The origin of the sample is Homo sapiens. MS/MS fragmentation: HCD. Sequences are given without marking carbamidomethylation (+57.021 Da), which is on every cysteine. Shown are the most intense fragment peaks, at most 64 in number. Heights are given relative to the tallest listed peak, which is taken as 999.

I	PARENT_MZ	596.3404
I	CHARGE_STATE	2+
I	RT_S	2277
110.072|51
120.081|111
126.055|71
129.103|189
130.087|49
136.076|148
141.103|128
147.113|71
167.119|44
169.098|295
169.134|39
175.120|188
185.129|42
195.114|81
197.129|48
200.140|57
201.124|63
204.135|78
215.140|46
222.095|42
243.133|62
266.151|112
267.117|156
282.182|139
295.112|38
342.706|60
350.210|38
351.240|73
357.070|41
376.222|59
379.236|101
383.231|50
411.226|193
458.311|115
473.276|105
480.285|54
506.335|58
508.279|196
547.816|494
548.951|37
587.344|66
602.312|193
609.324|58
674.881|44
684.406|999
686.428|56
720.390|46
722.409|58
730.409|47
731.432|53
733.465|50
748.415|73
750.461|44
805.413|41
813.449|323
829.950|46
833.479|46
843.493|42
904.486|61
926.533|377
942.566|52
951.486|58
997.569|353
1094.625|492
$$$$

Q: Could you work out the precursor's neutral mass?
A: 1190.666 Da = 2 × (m/z − 1.00728).

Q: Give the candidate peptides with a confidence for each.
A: PPALEPEAVIR
Reliability: 0.99

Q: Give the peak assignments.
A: 175.120 y1; 458.311 y4; 684.406 y6; 342.706 y6²⁺; 813.449 y7; 926.533 y8; 997.569 y9; 1094.625 y10; 547.816 y10²⁺; 195.114 b2; 266.151 b3; 379.236 b4; 508.279 b5; 805.413 b8; 904.486 b9; 167.119 a2; 351.240 a4; 480.285 a5; 141.103 PA-CO internal; 169.098 PA internal; 185.129 AL internal; 215.140 LE-CO internal; 243.133 LE internal; 282.182 PAL internal; 411.226 PALE internal

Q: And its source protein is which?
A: Galactosylceramide sulfotransferase (GAL3ST1, Q99999), residues 54 to 64.

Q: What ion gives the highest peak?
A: The peak at m/z 684.406 is the ion y6, which here means the last 6 residues (PEAVIR), charge 1+.